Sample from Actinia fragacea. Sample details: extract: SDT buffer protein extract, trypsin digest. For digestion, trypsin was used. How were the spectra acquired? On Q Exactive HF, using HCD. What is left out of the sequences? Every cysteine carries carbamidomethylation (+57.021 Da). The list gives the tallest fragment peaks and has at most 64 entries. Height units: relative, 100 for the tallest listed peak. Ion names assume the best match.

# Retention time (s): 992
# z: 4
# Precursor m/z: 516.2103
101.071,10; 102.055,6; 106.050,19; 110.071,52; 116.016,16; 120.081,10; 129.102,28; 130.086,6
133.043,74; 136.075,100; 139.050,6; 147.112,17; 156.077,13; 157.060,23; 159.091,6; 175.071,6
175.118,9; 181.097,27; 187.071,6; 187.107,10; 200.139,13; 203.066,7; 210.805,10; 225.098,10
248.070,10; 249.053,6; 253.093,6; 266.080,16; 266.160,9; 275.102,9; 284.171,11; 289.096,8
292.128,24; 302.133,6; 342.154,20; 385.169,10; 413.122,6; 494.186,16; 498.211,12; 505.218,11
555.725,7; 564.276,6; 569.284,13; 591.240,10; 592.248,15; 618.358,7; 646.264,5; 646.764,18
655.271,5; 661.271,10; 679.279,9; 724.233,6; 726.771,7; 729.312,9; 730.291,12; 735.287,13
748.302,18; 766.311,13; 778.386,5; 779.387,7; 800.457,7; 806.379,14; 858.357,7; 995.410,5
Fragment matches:
  101.071 imm. Q
  102.055 imm. E
  110.071 imm. H
  129.102 y1-H2O
  130.086 y1-NH3
  133.043 imm. C(cam)
  136.075 imm. Y
  147.112 y1
  266.160 y2-H2O
  275.102 b2-NH3
  284.171 y2
  292.128 b2
  302.133 int(SDV)
  494.186 b4
  498.211 y8²⁺
  555.725 y9²⁺
  569.284 y5
  591.240 y10²⁺
  646.264 y11-H2O²⁺
  646.764 y11-NH3²⁺
  655.271 y11²⁺
  726.771 y12-NH3²⁺
  729.312 y6
  735.287 y12²⁺
  858.357 y7
  995.410 y8
Possible identities:
#1 YQSDVCQADHECPGMHK 0.99
Mods: only the fixed ones; Molecular formula: C83H124N26O30S3; Calculated monoisotopic mass: 2060.8139 Da; Mass error: -0.9 ppm; Explained intensity: 54%; Backbone bonds with an ion: 12 of 16; Stretches of unproven order: Y1-Q2, S3-D4, P13-M15